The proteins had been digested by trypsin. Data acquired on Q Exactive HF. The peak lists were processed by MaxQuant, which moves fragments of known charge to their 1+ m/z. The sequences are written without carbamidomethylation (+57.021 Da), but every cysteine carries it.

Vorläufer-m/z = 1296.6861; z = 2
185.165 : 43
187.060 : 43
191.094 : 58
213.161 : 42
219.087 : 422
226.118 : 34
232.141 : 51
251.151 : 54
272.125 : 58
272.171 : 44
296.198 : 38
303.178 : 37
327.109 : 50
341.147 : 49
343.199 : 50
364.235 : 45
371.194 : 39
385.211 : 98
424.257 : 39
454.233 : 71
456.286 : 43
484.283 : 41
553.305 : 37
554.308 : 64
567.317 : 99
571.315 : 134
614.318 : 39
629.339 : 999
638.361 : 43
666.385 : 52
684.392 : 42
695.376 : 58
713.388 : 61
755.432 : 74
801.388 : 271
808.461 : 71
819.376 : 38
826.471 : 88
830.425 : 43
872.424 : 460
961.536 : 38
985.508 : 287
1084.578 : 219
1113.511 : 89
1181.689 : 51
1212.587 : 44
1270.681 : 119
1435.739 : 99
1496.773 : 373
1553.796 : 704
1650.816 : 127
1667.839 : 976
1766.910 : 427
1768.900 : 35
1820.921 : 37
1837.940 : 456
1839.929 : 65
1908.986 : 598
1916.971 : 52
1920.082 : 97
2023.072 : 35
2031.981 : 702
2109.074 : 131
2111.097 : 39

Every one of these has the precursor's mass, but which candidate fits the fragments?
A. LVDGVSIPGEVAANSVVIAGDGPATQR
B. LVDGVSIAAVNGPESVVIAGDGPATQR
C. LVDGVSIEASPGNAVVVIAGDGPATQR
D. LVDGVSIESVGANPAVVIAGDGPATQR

Candidate B: LVDGVSIAAVNGPESVVIAGDGPATQR. Matched b and y ions per candidate: 14 for A, 20 for B, 13 for C and 13 for D.

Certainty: 0.99
Labelled peaks: y2 303.178, y6 629.339, y8 801.388, y9 872.424, y10 985.508, y11 1084.578, y13 1270.681, y15 1496.773, y16 1553.796, y17 1667.839, y18 1766.910, y19 1837.940, y20 1908.986, b2 213.161, b4 385.211, b5 484.283, b6 571.315, b7 684.392, b8 755.432, b9 826.471, y5-H2O 554.308, y17-NH3 1650.816, y19-NH3 1820.921, b6-H2O 553.305, b7-H2O 666.385, b9-H2O 808.461, a2 185.165, a5 456.286, GPA internal 226.118, VDG internal 272.125, DGPA internal 341.147, SIAA internal 343.199, VDGV internal 371.194